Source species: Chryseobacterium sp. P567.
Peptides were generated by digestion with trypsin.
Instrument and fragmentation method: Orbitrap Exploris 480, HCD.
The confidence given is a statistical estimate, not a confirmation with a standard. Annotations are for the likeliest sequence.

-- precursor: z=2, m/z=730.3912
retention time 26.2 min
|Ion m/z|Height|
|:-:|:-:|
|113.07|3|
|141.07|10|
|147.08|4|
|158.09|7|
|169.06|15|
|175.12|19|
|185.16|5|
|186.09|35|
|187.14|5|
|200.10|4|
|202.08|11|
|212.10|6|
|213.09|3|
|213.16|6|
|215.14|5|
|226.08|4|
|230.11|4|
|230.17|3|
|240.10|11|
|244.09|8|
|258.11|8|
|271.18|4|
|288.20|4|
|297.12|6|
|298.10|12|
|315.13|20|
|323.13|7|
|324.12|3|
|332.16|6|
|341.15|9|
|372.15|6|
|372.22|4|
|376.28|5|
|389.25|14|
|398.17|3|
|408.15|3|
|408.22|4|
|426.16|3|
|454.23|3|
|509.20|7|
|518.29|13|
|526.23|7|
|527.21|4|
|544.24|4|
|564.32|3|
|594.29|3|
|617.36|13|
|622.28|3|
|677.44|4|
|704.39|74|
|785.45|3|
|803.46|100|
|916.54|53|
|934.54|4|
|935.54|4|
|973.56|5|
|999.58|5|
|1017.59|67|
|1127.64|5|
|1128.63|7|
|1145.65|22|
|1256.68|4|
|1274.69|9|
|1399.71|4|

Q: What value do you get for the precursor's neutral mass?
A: Subtract 1.00728 from the m/z and multiply the result by 2: 1458.768 Da.

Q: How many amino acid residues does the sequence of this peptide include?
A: A total of 13 residues.

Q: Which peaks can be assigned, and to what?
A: [(803.46, "y7"), (704.39, "y6"), (1017.59, "y9"), (916.54, "y8"), (186.09, "b2"), (1145.65, "y10"), (315.13, "b3"), (175.12, "y1"), (169.06, "b2-NH3"), (389.25, "y3"), (518.29, "y4"), (617.36, "y5"), (298.10, "b3-NH3"), (240.10, "internal EQ-H2O"), (1274.69, "y11"), (244.09, "internal NE"), (258.11, "internal EQ"), (1128.63, "y10-NH3"), (158.09, "a2"), (526.23, "b5-H2O"), (212.10, "internal QT-H2O"), (297.12, "b3-H2O"), (213.16, "internal IV"), (372.15, "internal NEQ"), (187.14, "internal TI-CO"), (215.14, "internal TI"), (1127.64, "y10-H2O"), (999.58, "y9-H2O"), (185.16, "internal IV-CO"), (544.24, "b5"), (230.11, "internal QT"), (226.08, "internal NE-H2O"), (527.21, "b5-NH3"), (372.22, "y3-NH3"), (1256.68, "y11-H2O"), (288.20, "y2"), (271.18, "y2-NH3"), (426.16, "b4-NH3"), (785.45, "y7-H2O"), (564.32, "y10-H2O^2")]

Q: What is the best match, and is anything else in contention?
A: ANEQTIVSVETLR - 99%

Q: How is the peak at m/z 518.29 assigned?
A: m/z 518.29: y4, the last 4 residues (ETLR), charge 1+.

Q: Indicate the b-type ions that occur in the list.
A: b2, b3 and b5.

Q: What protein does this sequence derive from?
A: Toxic anion resistance protein (EG352_19445, A0AAD1DX82, Chryseobacterium indologenes), residues 310 to 322 (other genes whose proteins hold it: 3).